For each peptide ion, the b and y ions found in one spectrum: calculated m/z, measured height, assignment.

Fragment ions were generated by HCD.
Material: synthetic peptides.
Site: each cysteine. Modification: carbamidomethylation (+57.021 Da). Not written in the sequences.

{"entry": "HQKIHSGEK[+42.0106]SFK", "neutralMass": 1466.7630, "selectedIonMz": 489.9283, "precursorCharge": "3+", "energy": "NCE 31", "peaks": [[147.113,390,"y1"],[254.156,20,"b4²⁺"],[266.125,380,"b2"],[294.181,170,"y2"],[322.685,940,"b5²⁺"],[366.201,180,"b6²⁺"],[381.213,180,"y3"],[394.220,70,"b3"],[394.712,50,"b7²⁺"],[412.711,40,"y7²⁺"],[459.233,120,"b8²⁺"],[481.241,380,"y8²⁺"],[507.304,270,"b4"],[537.783,80,"y9²⁺"],[544.286,260,"b9²⁺"],[551.319,200,"y4"],[587.802,400,"b10²⁺"],[601.830,320,"y10²⁺"],[644.363,80,"b5"],[661.336,160,"b11²⁺"],[665.859,240,"y11²⁺"],[680.361,70,"y5"],[737.383,440,"y6"],[824.415,1000,"y7"],[917.459,20,"b8"],[961.474,220,"y8"],[1074.558,90,"y9"]]}

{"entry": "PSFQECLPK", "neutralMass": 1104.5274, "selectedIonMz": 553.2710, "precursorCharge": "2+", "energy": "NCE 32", "peaks": [[147.113,500,"y1"],[185.092,390,"b2"],[244.166,840,"y2"],[332.160,50,"b3"],[357.250,50,"y3"],[460.219,70,"b4"],[517.280,210,"y4"],[589.262,50,"b5"],[646.323,260,"y5"],[749.292,60,"b6"],[774.381,260,"y6"],[921.450,570,"y7"],[1008.482,1000,"y8"]]}

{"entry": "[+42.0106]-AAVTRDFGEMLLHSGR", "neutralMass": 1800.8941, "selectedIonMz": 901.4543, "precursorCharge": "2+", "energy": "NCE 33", "peaks": [[175.119,500,"y1"],[185.092,740,"b2"],[232.140,210,"y2"],[284.160,420,"b3"],[319.172,500,"y3"],[385.208,220,"b4"],[456.231,610,"y4"],[541.309,310,"b5"],[560.758,70,"b10²⁺"],[569.315,330,"y5"],[656.336,970,"b6"],[682.399,180,"y6"],[709.354,110,"y12²⁺"],[742.372,370,"b13²⁺"],[759.878,230,"y13²⁺"],[785.888,300,"b14²⁺"],[803.405,100,"b7"],[809.412,130,"y14²⁺"],[813.440,650,"y7"],[844.930,90,"y15²⁺"],[942.483,120,"y8"],[989.469,680,"b9"],[999.504,460,"y9"],[1120.509,260,"b10"],[1146.572,1000,"y10"],[1233.593,460,"b11"],[1261.599,480,"y11"],[1346.677,830,"b12"],[1483.736,180,"b13"],[1627.790,90,"b15"]]}

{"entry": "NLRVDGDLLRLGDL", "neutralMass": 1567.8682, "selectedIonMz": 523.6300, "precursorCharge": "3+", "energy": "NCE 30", "peaks": [[132.102,330,"y1"],[228.134,40,"b2"],[247.129,160,"y2"],[304.150,20,"y3"],[384.235,40,"b3"],[385.693,80,"b7²⁺"],[400.255,40,"y7²⁺"],[417.234,60,"y4"],[442.235,50,"b8²⁺"],[573.336,480,"y5"],[576.828,260,"b10²⁺"],[598.331,110,"b5"],[633.370,80,"b11²⁺"],[655.352,40,"b6"],[661.881,190,"b12²⁺"],[671.378,220,"y12²⁺"],[686.420,810,"y6"],[719.394,1000,"b13²⁺"],[727.920,90,"y13²⁺"],[770.379,750,"b7"],[799.504,160,"y7"],[883.463,200,"b8"],[914.531,20,"y8"],[996.547,20,"b9"]]}